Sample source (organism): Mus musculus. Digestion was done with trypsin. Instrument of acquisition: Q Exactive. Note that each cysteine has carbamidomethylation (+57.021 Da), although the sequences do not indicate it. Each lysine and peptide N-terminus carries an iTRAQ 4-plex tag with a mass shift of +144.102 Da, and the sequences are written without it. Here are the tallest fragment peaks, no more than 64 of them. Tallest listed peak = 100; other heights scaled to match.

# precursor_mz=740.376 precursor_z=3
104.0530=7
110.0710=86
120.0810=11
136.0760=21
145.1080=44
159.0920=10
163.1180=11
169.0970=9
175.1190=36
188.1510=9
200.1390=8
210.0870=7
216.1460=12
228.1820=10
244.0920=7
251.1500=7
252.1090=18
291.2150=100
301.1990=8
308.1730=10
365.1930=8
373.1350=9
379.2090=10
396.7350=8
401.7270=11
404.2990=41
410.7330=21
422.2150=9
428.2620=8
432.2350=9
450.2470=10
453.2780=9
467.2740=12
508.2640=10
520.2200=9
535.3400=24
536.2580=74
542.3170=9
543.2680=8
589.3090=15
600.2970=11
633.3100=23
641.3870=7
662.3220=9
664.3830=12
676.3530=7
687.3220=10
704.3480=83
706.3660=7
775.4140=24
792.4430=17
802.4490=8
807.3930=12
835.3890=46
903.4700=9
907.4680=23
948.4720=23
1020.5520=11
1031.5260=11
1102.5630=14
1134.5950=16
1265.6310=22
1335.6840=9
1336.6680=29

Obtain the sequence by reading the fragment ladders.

The precursor at m/z 740.376 with charge 3+ has a neutral mass of 2218.106 Da.

y ladder, read from the C-terminal end, beginning with water plus a proton (19.018):
y1 291.2150: +272.1972 = K(+144.10)
y2 404.2990: +113.0840 = L/I
y3 535.3400: +131.0410 = M
y4 664.3830: +129.0430 = E
y5 792.4430: +128.0600 = Q
y6 907.4680: +115.0250 = D
y7 1020.5520: +113.0840 = L/I
y8 1134.5950: +114.0430 = N
MH+ exceeds the last y ion by 1084.52, corresponding to a gap (residues unknown)

We read the b series from the N-terminus, starting from a proton (1.007):
b1 308.1730: +307.1657 = Y with the terminal +144.10
b2 422.2150: +114.0420 = N
b3 536.2580: +114.0430 = N
b4 633.3100: +97.0520 = P
b5 704.3480: +71.0380 = A
b6 835.3890: +131.0410 = M
b7 948.4720: +113.0830 = L/I

Joining the ladders at b 948.4720 and y 1134.5950: 137.05 = H

This spectrum was matched to YNNPAMLHNIDQEMLK, which has a computed mass of 2218.112 Da. Telling L from I takes more than these masses.

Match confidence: near certain
Fragment matches:
291.2150 y_1+
110.0710 immonium H
704.3480 b_5+
536.2580 b_3+
835.3890 b_6+
145.1080 tag ion
404.2990 y_2+
535.3400 y_3+
775.4140 y_5-NH3+
907.4680 y_6+
948.4720 b_7+
633.3100 b_4+
136.0760 immonium Y
252.1090 int(HN)
792.4430 y_5+
1134.5950 y_8+
664.3830 y_4+
807.3930 a_6+
1020.5520 y_7+
600.2970 b_9++
308.1730 b_1+
508.2640 a_3+
687.3220 b_5-NH3+
373.1350 int(DQE)
169.0970 int(PA)
422.2150 b_2+
543.2680 b_8++
365.1930 int(LHN)
104.0530 immonium M
251.1500 int(LH)
244.0920 int(DQ)
676.3530 a_5+